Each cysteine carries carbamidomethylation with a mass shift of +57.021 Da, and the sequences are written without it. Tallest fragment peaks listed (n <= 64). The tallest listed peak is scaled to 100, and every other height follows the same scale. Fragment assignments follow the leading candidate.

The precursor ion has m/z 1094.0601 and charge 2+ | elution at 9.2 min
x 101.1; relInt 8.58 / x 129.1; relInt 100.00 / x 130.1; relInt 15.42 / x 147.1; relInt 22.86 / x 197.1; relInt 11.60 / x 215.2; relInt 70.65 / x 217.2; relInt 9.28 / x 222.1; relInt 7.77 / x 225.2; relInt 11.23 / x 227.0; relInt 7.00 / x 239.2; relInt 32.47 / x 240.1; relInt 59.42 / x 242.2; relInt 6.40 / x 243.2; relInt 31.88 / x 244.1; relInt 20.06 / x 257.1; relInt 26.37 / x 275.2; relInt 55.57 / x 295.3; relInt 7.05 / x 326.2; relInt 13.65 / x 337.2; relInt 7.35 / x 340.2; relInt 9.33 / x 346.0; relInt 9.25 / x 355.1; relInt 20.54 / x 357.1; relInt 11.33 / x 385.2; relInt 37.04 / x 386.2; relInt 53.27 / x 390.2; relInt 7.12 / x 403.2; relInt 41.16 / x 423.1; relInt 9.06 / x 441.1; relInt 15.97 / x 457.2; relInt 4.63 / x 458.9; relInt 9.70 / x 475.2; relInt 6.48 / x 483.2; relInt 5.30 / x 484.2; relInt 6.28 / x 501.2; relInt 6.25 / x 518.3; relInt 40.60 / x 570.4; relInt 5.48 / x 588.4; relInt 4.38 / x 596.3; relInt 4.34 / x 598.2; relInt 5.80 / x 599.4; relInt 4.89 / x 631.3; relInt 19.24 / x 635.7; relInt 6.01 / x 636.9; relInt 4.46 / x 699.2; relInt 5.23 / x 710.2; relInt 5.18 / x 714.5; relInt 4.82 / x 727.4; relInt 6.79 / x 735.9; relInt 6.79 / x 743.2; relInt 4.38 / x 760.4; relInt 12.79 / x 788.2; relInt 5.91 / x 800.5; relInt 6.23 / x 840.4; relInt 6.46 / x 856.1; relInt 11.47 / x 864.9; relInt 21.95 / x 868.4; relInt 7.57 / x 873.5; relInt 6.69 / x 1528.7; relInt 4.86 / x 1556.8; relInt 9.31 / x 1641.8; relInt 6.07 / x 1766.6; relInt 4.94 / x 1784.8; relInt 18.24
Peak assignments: 147.1 y1, 275.2 y2, 403.2 y3, 518.3 y4, 631.3 y5, 760.4 y6, 873.5 y7, 735.9 y12++, 800.5 y13++, 864.9 y14++, 243.2 b2, 588.4 b5, 788.2 b7, 714.5 b12++, 1556.8 b13, 1784.8 b15, 129.1 y1-H2O, 257.1 y2-H2O, 385.2 y3-H2O, 386.2 y3-NH3, 501.2 y4-NH3, 856.1 y14-H2O++, 225.2 b2-H2O, 326.2 b3-H2O, 441.1 b4-H2O, 699.2 b6-H2O, 215.2 a2, 1528.7 a13, 1641.8 a14
Sequences that fit:
- ELTDEEAERLQLEIDQKK, probability 0.99
Modified residues: none | Calculated monoisotopic mass: 2186.1067 Da | Bonds covered: 12 of 17 | Measured neutral mass: 2186.106 Da | Order taken from the database: E1-L2, T3-D4, E8-Q11

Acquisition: Proteolytic enzyme: trypsin. MS/MS acquired on Orbitrap Fusion Lumos. Expect fragment mass errors of up to 0.5 m/z.